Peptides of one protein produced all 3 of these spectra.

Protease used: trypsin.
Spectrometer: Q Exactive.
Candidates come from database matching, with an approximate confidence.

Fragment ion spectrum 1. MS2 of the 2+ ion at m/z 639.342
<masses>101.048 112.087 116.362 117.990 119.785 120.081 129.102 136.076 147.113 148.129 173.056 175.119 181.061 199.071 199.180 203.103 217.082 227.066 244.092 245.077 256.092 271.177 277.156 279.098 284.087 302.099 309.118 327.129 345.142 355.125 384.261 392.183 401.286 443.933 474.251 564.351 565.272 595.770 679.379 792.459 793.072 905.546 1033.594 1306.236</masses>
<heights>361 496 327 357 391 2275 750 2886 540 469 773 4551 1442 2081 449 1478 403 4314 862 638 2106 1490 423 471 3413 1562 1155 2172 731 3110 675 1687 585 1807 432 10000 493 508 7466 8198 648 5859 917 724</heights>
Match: EDGALIDYLLR
ID confidence: 0.99
Other contenders: none
Fragment assignments: immonium R-NH3 (112.087), immonium Y (136.076), int DG (173.056), y1 (175.119), a2 (217.082), b2-H2O (227.066), int DGA (244.092), b2 (245.077), y2-NH3 (271.177), int YL (277.156), int DY (279.098), b3-H2O (284.087), b3 (302.099), b4-H2O (355.125), y3-NH3 (384.261), int IDY (392.183), y3 (401.286), y4 (564.351), y5 (679.379), y6 (792.459), y7 (905.546), y9 (1033.594)

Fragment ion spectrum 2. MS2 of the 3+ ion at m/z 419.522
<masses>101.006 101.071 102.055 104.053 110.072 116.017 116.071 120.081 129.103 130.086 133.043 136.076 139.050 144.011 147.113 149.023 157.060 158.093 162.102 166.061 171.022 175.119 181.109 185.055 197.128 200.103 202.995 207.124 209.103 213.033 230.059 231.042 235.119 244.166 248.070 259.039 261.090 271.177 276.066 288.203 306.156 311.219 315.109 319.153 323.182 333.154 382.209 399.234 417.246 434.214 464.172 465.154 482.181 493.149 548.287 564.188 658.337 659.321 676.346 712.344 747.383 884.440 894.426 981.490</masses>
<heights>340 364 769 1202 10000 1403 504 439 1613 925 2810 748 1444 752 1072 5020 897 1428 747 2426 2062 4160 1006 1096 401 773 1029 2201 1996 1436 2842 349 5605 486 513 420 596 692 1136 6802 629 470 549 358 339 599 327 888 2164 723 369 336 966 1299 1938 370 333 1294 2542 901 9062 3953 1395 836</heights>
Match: C(cam)DPHAQMEIR
ID confidence: 0.99
Other contenders: none
Fragment assignments: immonium Q (101.071), immonium E (102.055), immonium M (104.053), immonium H (110.072), a1 (133.043), y1-NH3 (158.093), y1 (175.119), int HA-CO (181.109), int AQ (200.103), int PH-CO (207.124), int HA (209.103), int PH (235.119), a2 (248.070), int ME (261.090), y2-NH3 (271.177), b2 (276.066), y2 (288.203), int PHA (306.156), y3-H2O (399.234), y3 (417.246), y7-NH3 2+ (434.214), y4 (548.287), y5-H2O (658.337), y5-NH3 (659.321), y5 (676.346), y6 (747.383), y7 (884.440), y8 (981.490)

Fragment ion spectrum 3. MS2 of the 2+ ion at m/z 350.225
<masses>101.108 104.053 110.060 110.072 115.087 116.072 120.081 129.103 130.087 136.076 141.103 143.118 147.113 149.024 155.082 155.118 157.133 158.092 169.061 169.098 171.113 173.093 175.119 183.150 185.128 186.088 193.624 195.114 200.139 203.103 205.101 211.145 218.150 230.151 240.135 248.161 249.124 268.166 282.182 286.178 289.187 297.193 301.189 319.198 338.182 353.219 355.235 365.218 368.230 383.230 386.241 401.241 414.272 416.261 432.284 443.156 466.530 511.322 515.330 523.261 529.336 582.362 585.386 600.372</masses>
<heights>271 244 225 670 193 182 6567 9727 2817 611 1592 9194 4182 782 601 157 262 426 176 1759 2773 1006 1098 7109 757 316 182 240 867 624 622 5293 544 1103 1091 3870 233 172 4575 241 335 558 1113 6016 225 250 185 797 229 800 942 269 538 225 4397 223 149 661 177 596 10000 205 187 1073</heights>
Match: VAPLATK
ID confidence: 0.99
Other contenders: none
Fragment assignments: immonium K (101.108), y1-H2O (129.103), y1-NH3 (130.087), int AP-CO (141.103), a2 (143.118), y1 (147.113), int AT-H2O (155.082), int LA-CO (157.133), int AP (169.098), b2 (171.113), int AT (173.093), int PL-CO (183.150), int LA (185.128), int PL (211.145), y2-H2O (230.151), y2 (248.161), b3 (268.166), int APL (282.182), int LAT (286.178), y3-H2O (301.189), y3 (319.198), int APLA (353.219), int PLAT (383.230), y4-H2O (414.272), y4 (432.284), y5-H2O (511.322), y5 (529.336), y6-H2O (582.362), y6 (600.372)

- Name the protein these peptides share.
  Flavin-dependent thymidylate synthase (thyX, A0AAE6IWR5, Treponema phagedenis).

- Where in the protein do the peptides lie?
  EDGALIDYLLR (54-64), CDPHAQMEIR (201-210), VAPLATK (223-229).

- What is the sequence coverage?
  covered=28; length=278 residues; coverage=10%